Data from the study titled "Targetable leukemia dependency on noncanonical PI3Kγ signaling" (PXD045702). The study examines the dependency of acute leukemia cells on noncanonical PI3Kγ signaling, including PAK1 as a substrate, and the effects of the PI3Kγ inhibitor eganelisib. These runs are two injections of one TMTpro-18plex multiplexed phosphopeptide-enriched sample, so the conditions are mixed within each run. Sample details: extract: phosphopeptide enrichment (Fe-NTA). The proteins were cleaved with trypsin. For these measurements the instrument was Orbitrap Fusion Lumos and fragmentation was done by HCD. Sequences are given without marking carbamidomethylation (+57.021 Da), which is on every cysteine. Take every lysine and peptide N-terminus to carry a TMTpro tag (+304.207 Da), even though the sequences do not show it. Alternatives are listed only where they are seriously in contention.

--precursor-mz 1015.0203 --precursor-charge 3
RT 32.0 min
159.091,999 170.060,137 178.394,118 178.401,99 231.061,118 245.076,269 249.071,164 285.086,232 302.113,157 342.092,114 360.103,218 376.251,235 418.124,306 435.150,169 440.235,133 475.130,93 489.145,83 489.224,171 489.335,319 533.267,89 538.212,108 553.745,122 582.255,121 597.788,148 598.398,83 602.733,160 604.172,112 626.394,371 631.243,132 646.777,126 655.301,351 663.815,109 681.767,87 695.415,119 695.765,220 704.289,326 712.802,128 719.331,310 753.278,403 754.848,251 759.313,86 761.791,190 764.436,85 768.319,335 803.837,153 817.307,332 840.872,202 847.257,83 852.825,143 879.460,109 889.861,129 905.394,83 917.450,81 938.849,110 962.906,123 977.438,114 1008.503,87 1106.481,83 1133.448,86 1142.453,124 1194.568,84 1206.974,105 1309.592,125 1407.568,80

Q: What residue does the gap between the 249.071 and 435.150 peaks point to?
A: It works out to 186.079, which fits tryptophan (W) (residue mass 186.079).

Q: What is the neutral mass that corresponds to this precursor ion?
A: Take the m/z, subtract 1.00728, multiply what remains by 3, and you get 3042.039 Da.

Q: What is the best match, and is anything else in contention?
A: AIHS(ph)S(ph)DEGEDQAGDEDEDDEWDD [firm]

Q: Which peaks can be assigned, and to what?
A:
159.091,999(immonium W) 170.060,137(?) 178.394,118(?) 178.401,99(?) 231.061,118(y2-H2O) 245.076,269(int(DE)) 249.071,164(y2) 285.086,232(?) 302.113,157(int(WD)) 342.092,114(int(DED-H2O)) 360.103,218(int(DED)) 376.251,235(b1) 418.124,306(?) 435.150,169(y3) 440.235,133(?) 475.130,93(int(DEDD)) 489.145,83(int(DEDE)) 489.224,171(b6-H3PO4²⁺) 489.335,319(b2) 533.267,89(?) 538.212,108(b6²⁺) 553.745,122(b7-H3PO4²⁺) 582.255,121(b8-H3PO4²⁺) 597.788,148(?) 598.398,83(a3) 602.733,160(b7²⁺) 604.172,112(?) 626.394,371(b3) 631.243,132(b8²⁺) 646.777,126(b9-H3PO4²⁺) 655.301,351(?) 663.815,109(?) 681.767,87(?) 695.415,119(b4-H3PO4) 695.765,220(b9²⁺) 704.289,326(b10-H3PO4²⁺) 712.802,128(?) 719.331,310(?) 753.278,403(b10²⁺) 754.848,251(?) 759.313,86(?) 761.791,190(?) 764.436,85(?) 768.319,335(b11-H3PO4²⁺) 803.837,153(b12-H3PO4²⁺) 817.307,332(b11²⁺) 840.872,202(?) 847.257,83(?) 852.825,143(b12²⁺) 879.460,109(?) 889.861,129(b14-H3PO4²⁺) 905.394,83(?) 917.450,81(?) 938.849,110(b14²⁺) 962.906,123(?) 977.438,114(b6-H3PO4) 1008.503,87(?) 1106.481,83(b7-H3PO4) 1133.448,86(?) 1142.453,124(?) 1194.568,84(?) 1206.974,105(?) 1309.592,125(?) 1407.568,80(b10-H3PO4)